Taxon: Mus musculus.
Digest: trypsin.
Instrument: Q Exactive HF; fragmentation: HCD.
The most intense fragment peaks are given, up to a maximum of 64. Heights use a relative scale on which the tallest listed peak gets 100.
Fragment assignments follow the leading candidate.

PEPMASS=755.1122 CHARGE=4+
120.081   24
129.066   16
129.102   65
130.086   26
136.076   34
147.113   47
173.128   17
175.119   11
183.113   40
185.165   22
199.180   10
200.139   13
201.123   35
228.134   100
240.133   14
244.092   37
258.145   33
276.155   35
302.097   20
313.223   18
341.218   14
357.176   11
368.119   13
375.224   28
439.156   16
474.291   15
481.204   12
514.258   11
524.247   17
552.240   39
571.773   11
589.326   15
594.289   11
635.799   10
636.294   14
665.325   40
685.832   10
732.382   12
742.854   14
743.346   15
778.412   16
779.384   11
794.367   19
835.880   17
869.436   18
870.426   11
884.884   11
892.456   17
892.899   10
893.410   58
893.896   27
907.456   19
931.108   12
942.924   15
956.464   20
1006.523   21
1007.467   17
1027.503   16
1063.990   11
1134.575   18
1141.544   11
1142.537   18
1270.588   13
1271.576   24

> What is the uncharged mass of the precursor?
It is 3016.420 Da, since (m/z − 1.00728) × 4 gives that value.

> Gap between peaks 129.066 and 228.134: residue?
Peak-to-peak difference 99.068; matches valine (V), residue mass 99.068.

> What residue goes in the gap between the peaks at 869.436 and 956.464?
The observed gap, 87.028, agrees with the residue mass of serine (S), 87.032.

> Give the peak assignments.
b2+ 129.066; y1-H2O+ 129.102; y1-NH3+ 130.086; y1+ 147.113; a3+ 200.139; b3+ 228.134; int. EN 244.092; y2-H2O+ 258.145; y2+ 276.155; int. ADD 302.097; a4+ 313.223; b4+ 341.218; int. DDH 368.119; y3+ 375.224; int. ADDH 439.156; y4+ 474.291; int. DDHL 481.204; y9++ 514.258; y10++ 571.773; y11++ 636.294; y12++ 685.832; y6+ 732.382; y13++ 742.854; y15++ 835.880; y7+ 869.436; b9+ 892.456; y16++ 892.899; y8+ 956.464; y9+ 1027.503; b11+ 1134.575; y10+ 1142.537; y11+ 1271.576

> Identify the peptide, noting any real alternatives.
AGVLADDHLIEVNGENVEN[+0.9840]ASHEEVVEK, very likely, 95%

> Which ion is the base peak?
m/z 228.134 is b3+: the first 3 residues (AGV), charge 1+.

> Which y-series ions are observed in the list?
y1, y2, y3, y4, y6, y7, y8, y9, y10, y11, y12, y13, y15 and y16.